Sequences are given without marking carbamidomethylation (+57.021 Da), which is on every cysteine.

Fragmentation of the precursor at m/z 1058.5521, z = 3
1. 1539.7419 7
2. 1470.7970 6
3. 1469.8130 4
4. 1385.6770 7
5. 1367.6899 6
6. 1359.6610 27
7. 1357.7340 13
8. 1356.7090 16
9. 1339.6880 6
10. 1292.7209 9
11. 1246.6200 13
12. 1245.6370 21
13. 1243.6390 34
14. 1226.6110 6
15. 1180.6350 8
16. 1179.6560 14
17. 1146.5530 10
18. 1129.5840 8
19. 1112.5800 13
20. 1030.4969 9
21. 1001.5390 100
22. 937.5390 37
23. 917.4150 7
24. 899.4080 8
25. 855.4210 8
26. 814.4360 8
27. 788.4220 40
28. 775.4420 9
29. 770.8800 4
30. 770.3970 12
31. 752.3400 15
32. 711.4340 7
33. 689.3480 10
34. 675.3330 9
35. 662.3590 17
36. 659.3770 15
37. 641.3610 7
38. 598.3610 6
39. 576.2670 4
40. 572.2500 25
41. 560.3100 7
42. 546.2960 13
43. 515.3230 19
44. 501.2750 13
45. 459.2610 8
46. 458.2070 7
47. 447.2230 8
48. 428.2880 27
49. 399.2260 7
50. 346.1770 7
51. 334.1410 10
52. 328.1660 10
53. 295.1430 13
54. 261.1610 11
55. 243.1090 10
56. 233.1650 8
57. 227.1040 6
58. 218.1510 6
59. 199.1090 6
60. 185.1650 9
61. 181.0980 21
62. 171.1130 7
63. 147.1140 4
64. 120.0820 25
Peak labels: y9 1001.5390; b7 788.4220; y9-CH4SO 937.5390; y11 1243.6390; y4 428.2880; b12 1359.6610; PTCVN internal 572.2500; immonium F 120.0820; PT-H2O internal 181.0980; b11 1245.6370; y5 515.3230; y6 662.3590; y12 1356.7090; b6 659.3770; y10-NH3 1112.5800; b5 546.2960; y9^2 501.2750; FL internal 261.1610; GEF internal 334.1410; PTF-H2O internal 328.1660; NQ internal 243.1090; b10 1146.5530; y7 775.4420; y12-CH4SO 1292.7209; a2 185.1650; GEFL internal 447.2230; y10 1129.5840; PTFI internal 459.2610; FL-CO internal 233.1650; PTCV internal 458.2070; PT-CO internal 171.1130; PTF internal 346.1770; b4 399.2260; b6-H2O 641.3610; b14-H2O 1539.7419; y2 218.1510; EP internal 227.1040; y11-NH3 1226.6110; PT internal 199.1090; y6-CH4SO 598.3610; y12-NH3 1339.6880; y1 147.1140; y13 1469.8130
Interpretation: LVGEFLEPTCVNPTFIINQPEIM(+15.99)SPLAK
Chance of being right: 0.99
Runners-up: none found
Precursor error: +4.9 ppm | Matched intensity: 78% | Observed mass: 3172.634 Da

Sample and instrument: Source organism: Arabidopsis thaliana. Digestion enzyme: trypsin. Run on Q Exactive.